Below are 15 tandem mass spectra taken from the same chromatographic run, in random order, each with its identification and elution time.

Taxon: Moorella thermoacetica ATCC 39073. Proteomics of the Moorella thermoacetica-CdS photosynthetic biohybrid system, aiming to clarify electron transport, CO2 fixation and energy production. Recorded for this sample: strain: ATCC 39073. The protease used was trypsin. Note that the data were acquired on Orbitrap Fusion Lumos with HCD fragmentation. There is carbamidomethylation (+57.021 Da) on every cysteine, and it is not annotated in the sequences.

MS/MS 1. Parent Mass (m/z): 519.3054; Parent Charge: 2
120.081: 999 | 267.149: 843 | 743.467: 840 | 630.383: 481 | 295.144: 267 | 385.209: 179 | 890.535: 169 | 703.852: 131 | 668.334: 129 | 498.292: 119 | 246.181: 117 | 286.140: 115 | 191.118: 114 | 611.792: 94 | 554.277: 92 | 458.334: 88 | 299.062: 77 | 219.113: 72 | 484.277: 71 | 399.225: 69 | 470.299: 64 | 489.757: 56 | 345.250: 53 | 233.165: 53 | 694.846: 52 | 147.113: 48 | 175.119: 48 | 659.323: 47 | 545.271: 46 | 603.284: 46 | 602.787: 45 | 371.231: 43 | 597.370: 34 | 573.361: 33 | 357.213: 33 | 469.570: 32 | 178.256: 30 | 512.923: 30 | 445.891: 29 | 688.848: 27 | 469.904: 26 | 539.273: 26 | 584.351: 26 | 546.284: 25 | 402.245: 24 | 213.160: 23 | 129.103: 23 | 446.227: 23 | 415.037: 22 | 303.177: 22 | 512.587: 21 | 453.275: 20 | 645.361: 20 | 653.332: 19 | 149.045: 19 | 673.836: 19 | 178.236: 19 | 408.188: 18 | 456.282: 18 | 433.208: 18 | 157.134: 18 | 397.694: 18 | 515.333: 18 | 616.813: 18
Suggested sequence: FFIGDLVVK, firm
Interpreted peaks:
mz,ion
147.113,y1
246.181,y2
345.250,y3
458.334,y4
573.361,y5
630.383,y6
743.467,y7
890.535,y8
295.144,b2
129.103,y1-H2O
267.149,a2
213.160,int(LV)
286.140,int(IGD)
385.209,int(GDLV)
399.225,int(IGDL)
433.208,int(FIGD)
120.081,immonium F
Recorded at 91.1 min

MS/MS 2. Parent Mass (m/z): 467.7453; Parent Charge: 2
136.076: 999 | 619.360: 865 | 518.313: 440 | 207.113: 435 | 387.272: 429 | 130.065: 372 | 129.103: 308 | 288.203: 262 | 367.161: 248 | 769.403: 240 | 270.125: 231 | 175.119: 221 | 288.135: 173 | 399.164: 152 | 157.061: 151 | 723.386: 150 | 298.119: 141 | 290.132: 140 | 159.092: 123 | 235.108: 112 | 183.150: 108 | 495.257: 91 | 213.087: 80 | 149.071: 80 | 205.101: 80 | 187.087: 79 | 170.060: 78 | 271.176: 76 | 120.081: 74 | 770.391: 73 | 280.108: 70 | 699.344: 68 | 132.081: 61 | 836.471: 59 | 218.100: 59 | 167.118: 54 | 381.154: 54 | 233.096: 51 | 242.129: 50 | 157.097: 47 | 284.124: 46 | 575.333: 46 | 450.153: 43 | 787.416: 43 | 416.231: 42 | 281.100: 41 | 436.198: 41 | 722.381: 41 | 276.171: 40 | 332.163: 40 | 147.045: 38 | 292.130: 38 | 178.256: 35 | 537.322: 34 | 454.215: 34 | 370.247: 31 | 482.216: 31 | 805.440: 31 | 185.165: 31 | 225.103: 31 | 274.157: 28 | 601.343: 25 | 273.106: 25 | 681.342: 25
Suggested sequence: EWTMVLR, firm
Interpreted peaks:
mz,ion
175.119,y1
288.203,y2
387.272,y3
518.313,y4
619.360,y5
805.440,y6
271.176,y2-NH3
370.247,y3-NH3
298.119,b2-H2O
399.164,b3-H2O
288.135,a2
332.163,int(TMV)
159.092,immonium W
Recorded at 66.7 min

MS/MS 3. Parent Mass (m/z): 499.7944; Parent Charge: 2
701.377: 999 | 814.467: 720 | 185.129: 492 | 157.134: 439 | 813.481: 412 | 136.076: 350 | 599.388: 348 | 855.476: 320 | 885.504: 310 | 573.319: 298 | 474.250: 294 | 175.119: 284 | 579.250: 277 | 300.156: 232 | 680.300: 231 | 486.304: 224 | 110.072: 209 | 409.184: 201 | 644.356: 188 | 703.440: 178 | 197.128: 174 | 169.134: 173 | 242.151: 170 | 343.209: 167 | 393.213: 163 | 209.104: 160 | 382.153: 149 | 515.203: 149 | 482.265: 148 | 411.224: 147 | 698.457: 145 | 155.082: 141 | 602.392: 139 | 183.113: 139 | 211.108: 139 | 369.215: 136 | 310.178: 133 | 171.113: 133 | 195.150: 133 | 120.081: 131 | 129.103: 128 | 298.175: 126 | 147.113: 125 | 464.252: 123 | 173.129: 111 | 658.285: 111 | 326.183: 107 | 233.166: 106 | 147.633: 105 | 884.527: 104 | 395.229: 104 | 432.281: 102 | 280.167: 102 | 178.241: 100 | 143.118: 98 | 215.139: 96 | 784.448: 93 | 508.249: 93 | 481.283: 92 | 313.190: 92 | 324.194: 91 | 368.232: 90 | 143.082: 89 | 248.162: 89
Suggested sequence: IALGAVMPAR, firm
Interpreted peaks:
mz,ion
175.119,y1
343.209,y3
474.250,y4
573.319,y5
644.356,y6
701.377,y7
814.467,y8
885.504,y9
185.129,b2
326.183,y3-NH3
157.134,a2
242.151,int(ALG)
313.190,int(ALGA)
Likely also present: LADVITPLR (2+, m/z 499.31): b3 300.156, y4 486.304, y5 599.388, y6 698.457, y7 813.481, y8 884.527
Recorded at 52.7 min

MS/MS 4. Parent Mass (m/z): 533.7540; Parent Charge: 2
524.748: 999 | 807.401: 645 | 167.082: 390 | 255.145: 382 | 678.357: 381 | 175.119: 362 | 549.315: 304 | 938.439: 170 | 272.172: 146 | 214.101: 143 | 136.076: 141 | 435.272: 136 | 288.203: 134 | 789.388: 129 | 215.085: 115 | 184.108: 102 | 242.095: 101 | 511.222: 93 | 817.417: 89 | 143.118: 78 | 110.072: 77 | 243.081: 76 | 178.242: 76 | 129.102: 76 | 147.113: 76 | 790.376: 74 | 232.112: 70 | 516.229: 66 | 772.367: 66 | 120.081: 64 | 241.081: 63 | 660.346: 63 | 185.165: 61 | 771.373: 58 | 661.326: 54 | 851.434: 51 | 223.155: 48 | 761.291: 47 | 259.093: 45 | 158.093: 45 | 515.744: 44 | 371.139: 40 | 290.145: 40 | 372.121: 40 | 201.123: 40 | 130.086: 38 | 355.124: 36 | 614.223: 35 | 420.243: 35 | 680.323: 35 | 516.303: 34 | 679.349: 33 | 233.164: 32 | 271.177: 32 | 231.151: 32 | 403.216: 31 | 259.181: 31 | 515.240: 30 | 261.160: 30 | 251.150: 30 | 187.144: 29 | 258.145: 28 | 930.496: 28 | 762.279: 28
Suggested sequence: QMEENFLR, firm
Interpreted peaks:
mz,ion
175.119,y1
288.203,y2
435.272,y3
549.315,y4
678.357,y5
807.401,y6
938.439,y7
158.093,y1-NH3
271.177,y2-NH3
660.346,y5-H2O
661.326,y5-NH3
789.388,y6-H2O
790.376,y6-NH3
242.095,b2-H2O
243.081,b2-NH3
371.139,b3-H2O
372.121,b3-NH3
614.223,b5-H2O
761.291,b6-H2O
762.279,b6-NH3
232.112,a2
524.748,precursor-H2O²⁺
233.164,int(FL-CO)
241.081,int(EE-H2O)
259.093,int(EE)
261.160,int(FL)
120.081,immonium F
Recorded at 46.5 min

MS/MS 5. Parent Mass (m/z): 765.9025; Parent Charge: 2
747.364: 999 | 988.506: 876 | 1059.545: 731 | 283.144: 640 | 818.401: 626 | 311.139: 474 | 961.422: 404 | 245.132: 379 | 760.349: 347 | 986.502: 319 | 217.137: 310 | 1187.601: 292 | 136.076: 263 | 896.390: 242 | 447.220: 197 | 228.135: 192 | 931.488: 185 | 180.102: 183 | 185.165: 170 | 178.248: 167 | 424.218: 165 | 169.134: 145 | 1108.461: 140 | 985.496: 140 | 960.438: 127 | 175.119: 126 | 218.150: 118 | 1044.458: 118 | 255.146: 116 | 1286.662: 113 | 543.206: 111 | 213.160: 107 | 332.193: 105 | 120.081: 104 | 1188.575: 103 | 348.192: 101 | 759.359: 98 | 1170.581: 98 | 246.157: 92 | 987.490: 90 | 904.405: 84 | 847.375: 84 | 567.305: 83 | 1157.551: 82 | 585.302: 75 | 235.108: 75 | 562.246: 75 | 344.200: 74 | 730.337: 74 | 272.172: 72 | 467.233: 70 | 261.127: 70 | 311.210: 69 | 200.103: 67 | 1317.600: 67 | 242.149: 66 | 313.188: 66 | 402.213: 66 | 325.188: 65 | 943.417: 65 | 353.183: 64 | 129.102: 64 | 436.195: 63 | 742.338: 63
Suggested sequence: LMVQAGLAPSTSEAR, firm
Interpreted peaks:
mz,ion
175.119,y1
246.157,y2
747.364,y7
818.401,y8
931.488,y9
988.506,y10
1059.545,y11
1187.601,y12
1286.662,y13
245.132,b2
344.200,b3
730.337,y7-NH3
1170.581,y12-NH3
585.302,y12-H2O²⁺
217.137,a2
200.103,int(QA)
228.135,int(VQ)
242.149,int(AGL)
313.188,int(AGLA)
Recorded at 47.0 min

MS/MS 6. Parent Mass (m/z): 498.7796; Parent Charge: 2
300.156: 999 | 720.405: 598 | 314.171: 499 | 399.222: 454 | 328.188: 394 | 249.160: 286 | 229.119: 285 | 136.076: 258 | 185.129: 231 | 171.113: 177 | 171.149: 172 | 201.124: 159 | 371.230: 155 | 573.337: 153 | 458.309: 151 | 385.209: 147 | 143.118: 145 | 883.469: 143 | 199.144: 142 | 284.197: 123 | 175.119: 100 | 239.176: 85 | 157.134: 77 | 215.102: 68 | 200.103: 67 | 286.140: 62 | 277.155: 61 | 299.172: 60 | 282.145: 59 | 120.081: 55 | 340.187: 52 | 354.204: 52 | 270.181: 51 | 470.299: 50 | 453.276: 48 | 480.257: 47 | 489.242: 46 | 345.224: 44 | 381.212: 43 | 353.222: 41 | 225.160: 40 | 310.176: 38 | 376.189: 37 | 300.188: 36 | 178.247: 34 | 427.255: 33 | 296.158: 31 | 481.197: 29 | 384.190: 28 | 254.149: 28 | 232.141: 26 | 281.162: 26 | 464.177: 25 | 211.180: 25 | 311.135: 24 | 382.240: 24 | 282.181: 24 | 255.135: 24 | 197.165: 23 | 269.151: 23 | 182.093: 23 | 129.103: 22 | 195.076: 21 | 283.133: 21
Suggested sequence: LYFDLIGR, firm
Interpreted peaks:
mz,ion
175.119,y1
232.141,y2
345.224,y3
458.309,y4
573.337,y5
720.405,y6
883.469,y7
277.155,b2
249.160,a2
284.197,int(LIG)
376.189,int(FDL)
399.222,int(DLIG)
120.081,immonium F
136.076,immonium Y
Recorded at 88.7 min

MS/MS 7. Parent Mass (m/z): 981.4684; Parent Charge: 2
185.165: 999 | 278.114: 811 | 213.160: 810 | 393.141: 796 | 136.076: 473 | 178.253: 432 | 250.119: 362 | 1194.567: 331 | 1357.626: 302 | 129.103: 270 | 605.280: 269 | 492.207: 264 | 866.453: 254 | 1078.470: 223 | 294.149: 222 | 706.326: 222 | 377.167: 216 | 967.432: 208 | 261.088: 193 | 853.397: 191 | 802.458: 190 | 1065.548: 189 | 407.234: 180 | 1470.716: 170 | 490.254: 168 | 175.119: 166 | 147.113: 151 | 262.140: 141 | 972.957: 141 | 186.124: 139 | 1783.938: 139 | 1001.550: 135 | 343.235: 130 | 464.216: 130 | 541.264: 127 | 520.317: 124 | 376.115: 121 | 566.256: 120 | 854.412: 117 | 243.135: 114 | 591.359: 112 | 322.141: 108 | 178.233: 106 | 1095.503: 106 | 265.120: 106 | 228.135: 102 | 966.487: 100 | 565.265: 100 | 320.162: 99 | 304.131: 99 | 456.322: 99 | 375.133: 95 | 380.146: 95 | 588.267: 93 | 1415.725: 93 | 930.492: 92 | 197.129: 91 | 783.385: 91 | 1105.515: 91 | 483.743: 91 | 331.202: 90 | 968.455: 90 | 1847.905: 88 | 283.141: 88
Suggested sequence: NYDVLYVQNFTDIDDK, good
Interpreted peaks:
mz,ion
147.113,y1
262.140,y2
377.167,y3
490.254,y4
605.280,y5
706.326,y6
853.397,y7
967.432,y8
1095.503,y9
1194.567,y10
1470.716,y12
278.114,b2
393.141,b3
492.207,b4
129.103,y1-H2O
1078.470,y9-NH3
261.088,b2-NH3
375.133,b3-H2O
376.115,b3-NH3
588.267,b5-NH3
250.119,a2
464.216,a4
972.957,precursor-NH3²⁺
228.135,int(VQ)
136.076,immonium Y
Likely also present: IVVGYTYDGKPVTAGDLEAQGSMALLM[Oxidation]K (3+, m/z 981.83): b2 213.160, y2 294.149, y3 407.234, y4 520.317, y5 591.359, y8 866.453, y10 1065.548
Recorded at 96.3 min

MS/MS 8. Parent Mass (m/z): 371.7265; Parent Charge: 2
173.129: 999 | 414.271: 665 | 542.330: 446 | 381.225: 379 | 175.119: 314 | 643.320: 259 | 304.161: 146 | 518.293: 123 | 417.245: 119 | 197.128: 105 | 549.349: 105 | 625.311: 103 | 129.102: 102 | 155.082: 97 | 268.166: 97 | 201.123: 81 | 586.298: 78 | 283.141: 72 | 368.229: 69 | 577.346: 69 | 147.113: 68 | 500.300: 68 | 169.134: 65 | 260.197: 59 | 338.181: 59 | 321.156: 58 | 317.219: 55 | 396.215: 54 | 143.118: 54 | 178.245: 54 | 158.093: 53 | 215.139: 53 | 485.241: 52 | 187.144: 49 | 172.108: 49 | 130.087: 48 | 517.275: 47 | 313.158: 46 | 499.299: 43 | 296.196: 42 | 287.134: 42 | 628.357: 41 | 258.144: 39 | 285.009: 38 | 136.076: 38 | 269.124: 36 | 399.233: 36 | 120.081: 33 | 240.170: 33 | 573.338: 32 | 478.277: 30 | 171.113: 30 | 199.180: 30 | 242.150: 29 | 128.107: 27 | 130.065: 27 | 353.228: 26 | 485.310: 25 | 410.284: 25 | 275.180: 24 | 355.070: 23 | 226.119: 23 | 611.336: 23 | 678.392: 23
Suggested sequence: SLGAPGLK, firm
Interpreted peaks:
mz,ion
147.113,y1
260.197,y2
317.219,y3
414.271,y4
485.310,y5
542.330,y6
201.123,b2
258.144,b3
129.102,y1-H2O
130.087,y1-NH3
173.129,a2
226.119,int(GAP)
242.150,int(LGA)
268.166,int(PGL)
283.141,int(GAPG)
Recorded at 23.6 min

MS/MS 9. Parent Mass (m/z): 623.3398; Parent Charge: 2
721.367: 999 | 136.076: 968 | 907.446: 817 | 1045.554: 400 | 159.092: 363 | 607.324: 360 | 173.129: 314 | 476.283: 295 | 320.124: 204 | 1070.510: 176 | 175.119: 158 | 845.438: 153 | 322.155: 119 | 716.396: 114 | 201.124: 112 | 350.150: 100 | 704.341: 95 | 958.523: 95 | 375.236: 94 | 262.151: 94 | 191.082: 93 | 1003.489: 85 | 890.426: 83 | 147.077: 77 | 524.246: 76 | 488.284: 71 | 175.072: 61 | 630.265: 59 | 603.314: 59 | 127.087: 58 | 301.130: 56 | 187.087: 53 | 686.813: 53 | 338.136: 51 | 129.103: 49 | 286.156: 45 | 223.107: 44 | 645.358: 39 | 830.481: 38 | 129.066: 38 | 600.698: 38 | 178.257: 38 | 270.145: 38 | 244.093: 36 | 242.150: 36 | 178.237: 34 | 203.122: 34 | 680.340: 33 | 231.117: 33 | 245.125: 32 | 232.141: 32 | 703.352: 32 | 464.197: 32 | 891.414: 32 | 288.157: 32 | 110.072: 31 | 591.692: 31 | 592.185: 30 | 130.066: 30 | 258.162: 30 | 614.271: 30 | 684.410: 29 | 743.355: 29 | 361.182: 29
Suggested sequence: TVSLEIDAIER, firm
Interpreted peaks:
mz,ion
175.119,y1
488.284,y4
603.314,y5
716.396,y6
845.438,y7
958.523,y8
1045.554,y9
201.124,b2
288.157,b3
270.145,b3-H2O
173.129,a2
Recorded at 69.0 min

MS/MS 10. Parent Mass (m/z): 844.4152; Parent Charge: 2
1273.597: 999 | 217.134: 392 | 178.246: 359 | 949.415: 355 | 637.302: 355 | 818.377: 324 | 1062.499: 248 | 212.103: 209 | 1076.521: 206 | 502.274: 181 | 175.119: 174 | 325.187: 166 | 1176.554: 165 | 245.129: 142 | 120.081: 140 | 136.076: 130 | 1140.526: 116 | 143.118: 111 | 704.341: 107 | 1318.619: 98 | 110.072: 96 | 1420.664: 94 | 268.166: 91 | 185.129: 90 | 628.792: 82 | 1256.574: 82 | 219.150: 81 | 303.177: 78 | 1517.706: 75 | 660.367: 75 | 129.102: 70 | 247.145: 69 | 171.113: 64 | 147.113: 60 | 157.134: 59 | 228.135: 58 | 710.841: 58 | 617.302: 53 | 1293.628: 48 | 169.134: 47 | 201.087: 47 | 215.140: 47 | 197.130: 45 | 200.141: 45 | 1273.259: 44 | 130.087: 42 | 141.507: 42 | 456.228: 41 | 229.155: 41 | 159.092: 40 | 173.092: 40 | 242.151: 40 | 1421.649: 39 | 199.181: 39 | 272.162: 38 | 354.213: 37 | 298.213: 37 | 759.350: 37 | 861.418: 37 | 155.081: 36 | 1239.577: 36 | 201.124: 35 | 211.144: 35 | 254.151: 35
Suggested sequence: GLPFPNLMNSDQQAR, firm
Interpreted peaks:
mz,ion
175.119,y1
502.274,y4
617.302,y5
818.377,y7
949.415,y8
1062.499,y9
1176.554,y10
1273.597,y11
637.302,y11²⁺
1420.664,y12
710.841,y12²⁺
1517.706,y13
171.113,b2
268.166,b3
1256.574,y11-NH3
628.792,y11-NH3²⁺
143.118,a2
200.141,int(NL-CO)
211.144,int(LP)
212.103,int(PN)
217.134,int(PF-CO)
228.135,int(NL)
245.129,int(PF)
325.187,int(PNL)
456.228,int(PFPN)
120.081,immonium F
Recorded at 83.1 min

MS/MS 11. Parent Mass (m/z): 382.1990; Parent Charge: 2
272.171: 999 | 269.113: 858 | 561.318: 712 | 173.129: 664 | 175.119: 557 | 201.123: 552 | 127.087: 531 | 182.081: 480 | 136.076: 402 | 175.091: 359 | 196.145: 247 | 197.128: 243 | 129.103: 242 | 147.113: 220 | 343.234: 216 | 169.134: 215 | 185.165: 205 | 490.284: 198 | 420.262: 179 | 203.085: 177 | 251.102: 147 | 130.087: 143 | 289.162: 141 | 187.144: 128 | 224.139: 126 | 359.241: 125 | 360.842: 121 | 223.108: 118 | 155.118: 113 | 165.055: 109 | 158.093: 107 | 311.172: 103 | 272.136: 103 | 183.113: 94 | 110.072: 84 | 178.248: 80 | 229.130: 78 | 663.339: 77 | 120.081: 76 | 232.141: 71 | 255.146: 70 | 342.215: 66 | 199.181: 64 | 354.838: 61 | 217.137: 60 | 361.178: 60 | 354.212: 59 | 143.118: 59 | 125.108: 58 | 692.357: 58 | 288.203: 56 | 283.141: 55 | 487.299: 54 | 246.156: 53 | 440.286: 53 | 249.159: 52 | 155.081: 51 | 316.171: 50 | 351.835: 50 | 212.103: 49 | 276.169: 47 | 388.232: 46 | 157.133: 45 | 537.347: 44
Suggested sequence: AMAMLAR, good
Interpreted peaks:
mz,ion
175.119,y1
246.156,y2
359.241,y3
490.284,y4
561.318,y5
692.357,y6
203.085,b2
158.093,y1-NH3
229.130,y2-NH3
342.215,y3-NH3
175.091,a2
316.171,int(AML)
Recorded at 28.0 min

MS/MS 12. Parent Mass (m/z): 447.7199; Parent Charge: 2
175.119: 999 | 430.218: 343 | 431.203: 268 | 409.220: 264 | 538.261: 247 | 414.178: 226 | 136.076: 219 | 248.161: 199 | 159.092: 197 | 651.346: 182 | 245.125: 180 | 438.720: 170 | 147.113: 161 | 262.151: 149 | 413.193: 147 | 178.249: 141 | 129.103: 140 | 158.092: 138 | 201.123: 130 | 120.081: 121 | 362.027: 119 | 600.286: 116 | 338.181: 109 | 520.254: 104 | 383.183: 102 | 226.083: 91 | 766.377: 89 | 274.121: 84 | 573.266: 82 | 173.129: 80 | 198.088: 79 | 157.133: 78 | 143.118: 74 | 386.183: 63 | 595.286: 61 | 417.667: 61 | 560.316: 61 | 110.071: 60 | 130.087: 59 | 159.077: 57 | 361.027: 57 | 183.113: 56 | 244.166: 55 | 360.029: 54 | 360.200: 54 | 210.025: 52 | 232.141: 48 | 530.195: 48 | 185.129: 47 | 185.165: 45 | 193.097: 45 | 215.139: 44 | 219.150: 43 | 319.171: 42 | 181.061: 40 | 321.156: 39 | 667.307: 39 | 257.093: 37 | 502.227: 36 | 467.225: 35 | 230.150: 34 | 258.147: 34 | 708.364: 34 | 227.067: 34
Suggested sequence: QDLEAYR, firm
Interpreted peaks:
mz,ion
175.119,y1
338.181,y2
409.220,y3
538.261,y4
651.346,y5
766.377,y6
158.092,y1-NH3
321.156,y2-NH3
520.254,y4-H2O
226.083,b2-H2O
227.067,b2-NH3
136.076,immonium Y
Recorded at 26.4 min

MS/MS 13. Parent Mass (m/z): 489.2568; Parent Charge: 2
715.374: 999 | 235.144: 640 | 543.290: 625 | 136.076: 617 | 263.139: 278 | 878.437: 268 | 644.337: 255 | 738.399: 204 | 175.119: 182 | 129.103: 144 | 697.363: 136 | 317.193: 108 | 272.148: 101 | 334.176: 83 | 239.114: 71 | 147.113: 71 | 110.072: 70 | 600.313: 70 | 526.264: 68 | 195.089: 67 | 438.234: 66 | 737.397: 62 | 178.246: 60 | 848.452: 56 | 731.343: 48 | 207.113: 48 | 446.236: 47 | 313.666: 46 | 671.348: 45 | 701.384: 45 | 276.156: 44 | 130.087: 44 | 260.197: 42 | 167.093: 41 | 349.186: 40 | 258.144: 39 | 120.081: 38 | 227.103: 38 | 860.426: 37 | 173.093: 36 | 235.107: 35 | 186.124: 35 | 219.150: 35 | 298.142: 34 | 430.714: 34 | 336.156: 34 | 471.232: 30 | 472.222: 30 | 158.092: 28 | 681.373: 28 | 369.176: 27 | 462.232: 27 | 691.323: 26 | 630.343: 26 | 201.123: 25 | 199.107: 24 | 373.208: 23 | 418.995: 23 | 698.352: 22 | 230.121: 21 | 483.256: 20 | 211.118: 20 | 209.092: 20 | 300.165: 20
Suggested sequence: VYATPEAAR, firm
Interpreted peaks:
mz,ion
175.119,y1
317.193,y3
446.236,y4
543.290,y5
272.148,y5²⁺
644.337,y6
715.374,y7
878.437,y8
263.139,b2
334.176,b3
158.092,y1-NH3
300.165,y3-NH3
526.264,y5-NH3
313.666,y6-H2O²⁺
697.363,y7-H2O
698.352,y7-NH3
349.186,y7-H2O²⁺
860.426,y8-H2O
430.714,y8-H2O²⁺
235.144,a2
173.093,int(AT)
199.107,int(TP)
207.113,int(YA-CO)
209.092,int(PE-H2O)
227.103,int(PE)
235.107,int(YA)
298.142,int(PEA)
336.156,int(YAT)
369.176,int(PEAA)
136.076,immonium Y
Recorded at 17.7 min

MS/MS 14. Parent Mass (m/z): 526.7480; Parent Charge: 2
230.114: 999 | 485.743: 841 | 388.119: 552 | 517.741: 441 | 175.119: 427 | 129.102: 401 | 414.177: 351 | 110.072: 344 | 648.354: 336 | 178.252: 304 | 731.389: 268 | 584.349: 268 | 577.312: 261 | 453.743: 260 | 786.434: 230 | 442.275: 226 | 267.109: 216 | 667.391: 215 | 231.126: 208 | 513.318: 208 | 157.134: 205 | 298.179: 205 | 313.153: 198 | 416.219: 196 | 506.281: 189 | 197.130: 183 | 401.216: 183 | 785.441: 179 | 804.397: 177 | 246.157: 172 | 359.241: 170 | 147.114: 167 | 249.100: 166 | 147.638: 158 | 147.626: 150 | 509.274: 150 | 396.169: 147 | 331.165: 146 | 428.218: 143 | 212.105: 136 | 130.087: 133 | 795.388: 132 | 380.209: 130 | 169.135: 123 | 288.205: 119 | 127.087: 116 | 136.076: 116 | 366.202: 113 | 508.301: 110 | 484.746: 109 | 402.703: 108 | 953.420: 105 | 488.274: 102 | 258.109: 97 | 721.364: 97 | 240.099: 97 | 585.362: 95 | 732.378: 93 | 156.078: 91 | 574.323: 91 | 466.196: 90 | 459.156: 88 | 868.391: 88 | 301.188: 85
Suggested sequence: QEM[Oxidation]AAM[Oxidation]LAR, firm
Interpreted peaks:
mz,ion
175.119,y1
246.157,y2
359.241,y3
506.281,y4
577.312,y5
648.354,y6
795.388,y7
258.109,b2
442.275,y4-CH4SO
513.318,y5-CH4SO
731.389,y7-CH4SO
240.099,b2-H2O
388.119,b3-NH3
459.156,b4-NH3
230.114,a2
517.741,precursor-H2O²⁺
Recorded at 15.2 min

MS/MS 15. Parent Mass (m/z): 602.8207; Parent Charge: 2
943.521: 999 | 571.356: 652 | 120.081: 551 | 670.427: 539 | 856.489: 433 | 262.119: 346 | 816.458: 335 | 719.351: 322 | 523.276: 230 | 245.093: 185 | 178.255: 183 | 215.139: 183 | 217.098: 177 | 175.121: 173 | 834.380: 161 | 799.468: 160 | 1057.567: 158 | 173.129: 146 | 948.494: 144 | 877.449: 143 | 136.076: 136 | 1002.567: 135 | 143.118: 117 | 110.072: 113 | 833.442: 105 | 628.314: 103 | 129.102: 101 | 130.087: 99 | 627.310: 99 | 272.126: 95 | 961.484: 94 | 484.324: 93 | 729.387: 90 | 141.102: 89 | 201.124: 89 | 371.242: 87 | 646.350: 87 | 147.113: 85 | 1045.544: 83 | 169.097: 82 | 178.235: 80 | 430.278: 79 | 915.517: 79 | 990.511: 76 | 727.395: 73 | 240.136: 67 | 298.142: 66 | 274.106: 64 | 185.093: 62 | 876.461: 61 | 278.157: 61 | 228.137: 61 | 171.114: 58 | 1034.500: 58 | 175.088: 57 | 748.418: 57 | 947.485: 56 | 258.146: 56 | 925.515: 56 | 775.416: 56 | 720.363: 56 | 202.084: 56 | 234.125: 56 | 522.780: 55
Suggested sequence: FNSGEVSLRPV, firm
Interpreted peaks:
mz,ion
215.139,y2
371.242,y3
484.324,y4
571.356,y5
670.427,y6
799.468,y7
856.489,y8
943.521,y9
1057.567,y10
262.119,b2
990.511,b9
925.515,y9-H2O
245.093,b2-NH3
234.125,a2
173.129,int(SL-CO)
201.124,int(SL)
202.084,int(NS)
274.106,int(SGE)
120.081,immonium F
Likely also present: GISIDPSTMGAR (2+, m/z 602.80): b2 171.114, y1 175.121, b3 258.146, y7 719.351, y8 834.380, y10 1034.500
Recorded at 51.5 min